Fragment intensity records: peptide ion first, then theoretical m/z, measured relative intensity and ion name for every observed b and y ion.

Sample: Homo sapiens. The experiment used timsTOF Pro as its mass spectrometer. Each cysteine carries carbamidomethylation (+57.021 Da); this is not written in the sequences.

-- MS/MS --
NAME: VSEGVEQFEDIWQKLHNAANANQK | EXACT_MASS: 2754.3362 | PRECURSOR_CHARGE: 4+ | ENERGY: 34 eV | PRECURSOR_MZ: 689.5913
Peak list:
[373.172] 649 <b(4)>
[484.239] 1000 <y(9)(2+)>
[574.294] 623 <y(5)>
[645.331] 482 <y(6)>
[761.897] 710 <y(13)(2+)>
[875.953] 631 <y(15)(2+)>
[963.473] 438 <b(16)(2+)>
[967.470] 588 <y(9)>
[1080.554] 491 <y(10)>
[1142.559] 553 <y(19)(2+)>
[1148.553] 526 <b(20)(2+)>
[1233.563] 79 <b(11)>
[1419.643] 79 <b(12)>
[1547.701] 79 <b(13)>

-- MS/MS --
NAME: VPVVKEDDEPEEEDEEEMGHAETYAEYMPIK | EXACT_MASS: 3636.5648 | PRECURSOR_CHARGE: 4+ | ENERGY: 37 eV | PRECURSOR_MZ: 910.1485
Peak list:
[357.250] 718 <y(3)>
[395.265] 74 <b(4)>
[507.752] 1000 <y(8)(2+)>
[683.822] 691 <b(12)(2+)>
[755.356] 148 <y(13)(2+)>
[851.433] 530 <y(7)>
[870.378] 597 <b(15)(2+)>
[882.457] 60 <b(8)>
[885.397] 537 <y(15)(2+)>
[949.919] 396 <y(16)(2+)>
[1011.499] 470 <b(9)>
[1314.044] 275 <y(22)(2+)>

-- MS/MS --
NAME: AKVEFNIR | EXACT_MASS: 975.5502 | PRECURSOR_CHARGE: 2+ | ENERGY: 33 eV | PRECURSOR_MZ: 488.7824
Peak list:
[288.203] 115 <y(2)>
[299.208] 82 <b(3)>
[402.246] 180 <y(3)>
[428.250] 54 <b(4)>
[549.314] 366 <y(4)>
[575.319] 99 <b(5)>
[678.357] 1000 <y(5)>
[777.425] 933 <y(6)>
[905.520] 59 <y(7)>

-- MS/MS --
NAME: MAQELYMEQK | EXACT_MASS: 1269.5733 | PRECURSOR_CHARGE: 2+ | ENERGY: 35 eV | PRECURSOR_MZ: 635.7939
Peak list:
[275.171] 669 <y(2)>
[331.143] 451 <b(3)>
[404.214] 361 <y(3)>
[460.186] 707 <b(4)>
[535.254] 970 <y(4)>
[573.270] 767 <b(5)>
[698.318] 1000 <y(5)>
[736.333] 602 <b(6)>
[811.402] 985 <y(6)>
[940.444] 504 <y(7)>
[1068.503] 511 <y(8)>
[1139.540] 489 <y(9)>

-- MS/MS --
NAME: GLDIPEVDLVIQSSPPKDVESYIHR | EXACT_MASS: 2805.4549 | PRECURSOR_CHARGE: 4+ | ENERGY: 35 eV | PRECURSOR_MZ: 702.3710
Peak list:
[286.140] 584 <b(3)>
[622.325] 357 <y(10)(2+)>
[670.852] 1000 <y(11)(2+)>
[714.367] 382 <y(12)(2+)>
[724.388] 333 <b(7)>
[757.884] 507 <y(13)(2+)>
[804.400] 396 <y(6)>
[821.913] 300 <y(14)(2+)>
[839.415] 43 <b(8)>
[878.455] 333 <y(15)(2+)>
[903.468] 304 <y(7)>
[1091.579] 261 <y(19)(2+)>
[1156.100] 280 <y(20)(2+)>
[1243.643] 343 <y(10)>
[1514.760] 435 <y(13)>

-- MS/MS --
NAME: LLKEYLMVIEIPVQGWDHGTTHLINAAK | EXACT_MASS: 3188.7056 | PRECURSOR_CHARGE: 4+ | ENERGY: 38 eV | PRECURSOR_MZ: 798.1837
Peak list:
[403.230] 508 <y(4)>
[495.788] 398 <b(8)(2+)>
[516.314] 366 <y(5)>
[552.330] 414 <b(9)(2+)>
[581.820] 319 <y(11)(2+)>
[616.852] 733 <b(10)(2+)>
[629.398] 236 <y(6)>
[647.376] 272 <b(5)>
[673.394] 466 <b(11)(2+)>
[760.460] 257 <b(6)>
[760.884] 372 <y(14)(2+)>
[766.457] 298 <y(7)>
[824.913] 288 <y(15)(2+)>
[874.447] 257 <y(16)(2+)>
[891.501] 209 <b(7)>
[922.974] 1000 <y(17)(2+)>
[968.552] 555 <y(9)>
[979.516] 461 <y(18)(2+)>
[990.569] 649 <b(8)>
[1025.574] 278 <y(10)>
[1044.037] 419 <y(19)(2+)>
[1100.579] 288 <y(20)(2+)>
[1103.653] 361 <b(9)>
[1150.113] 424 <y(21)(2+)>
[1162.633] 492 <y(11)>
[1232.696] 162 <b(10)>
[1345.780] 298 <b(11)>

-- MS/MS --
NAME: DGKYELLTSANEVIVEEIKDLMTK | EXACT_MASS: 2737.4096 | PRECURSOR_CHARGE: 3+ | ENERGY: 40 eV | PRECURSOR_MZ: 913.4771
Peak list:
[464.214] 376 <b(4)>
[492.285] 331 <y(4)>
[603.326] 790 <y(10)(2+)>
[607.312] 459 <y(5)>
[661.317] 962 <b(12)(2+)>
[706.341] 489 <b(6)>
[710.851] 1000 <b(13)(2+)>
[767.393] 759 <b(14)(2+)>
[819.425] 346 <b(7)>
[909.979] 504 <y(16)(2+)>
[977.534] 150 <y(8)>
[1017.045] 857 <y(18)(2+)>
[1106.576] 226 <y(9)>
[1138.109] 564 <y(20)(2+)>
[1205.645] 504 <y(10)>
[1219.640] 421 <y(21)(2+)>

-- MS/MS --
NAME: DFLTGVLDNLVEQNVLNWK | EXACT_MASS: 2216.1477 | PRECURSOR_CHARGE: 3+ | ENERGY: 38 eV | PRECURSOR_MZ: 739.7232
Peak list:
[773.430] 1000 <y(6)>
[975.478] 881 <b(9)>
[1030.532] 303 <y(8)>
[1088.562] 798 <b(10)>
[1129.600] 679 <y(9)>

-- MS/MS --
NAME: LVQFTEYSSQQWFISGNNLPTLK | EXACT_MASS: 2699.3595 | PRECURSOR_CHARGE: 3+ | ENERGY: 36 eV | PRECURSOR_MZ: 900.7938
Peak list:
[472.264] 1000 <y(9)(2+)>
[799.467] 602 <y(7)>
[856.489] 644 <y(8)>
[943.521] 385 <y(9)>